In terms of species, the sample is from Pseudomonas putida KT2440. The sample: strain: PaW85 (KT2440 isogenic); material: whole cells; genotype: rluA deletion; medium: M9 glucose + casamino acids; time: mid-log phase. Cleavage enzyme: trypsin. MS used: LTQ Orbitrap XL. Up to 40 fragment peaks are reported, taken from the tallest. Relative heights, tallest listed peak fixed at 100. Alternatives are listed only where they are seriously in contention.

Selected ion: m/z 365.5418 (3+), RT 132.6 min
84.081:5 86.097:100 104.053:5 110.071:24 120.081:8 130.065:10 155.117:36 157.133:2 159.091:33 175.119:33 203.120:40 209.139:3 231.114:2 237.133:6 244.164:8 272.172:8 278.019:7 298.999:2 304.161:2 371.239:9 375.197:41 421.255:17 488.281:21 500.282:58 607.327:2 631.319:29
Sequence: HVLAWLAER
Match confidence: firm
Calculated mass: 1093.6033 Da | Bond coverage: 6 of 8 | Observed mass: 1093.604 Da | Order not fixed by the main ion series: H1-V2, L3-A4
Explained peaks:
86.097	L/I immonium
375.197	y3
175.119	y1
159.091	W immonium
110.071	H immonium
488.281	y4
421.255	b4
237.133	b2
209.139	a2
304.161	y2
607.327	b5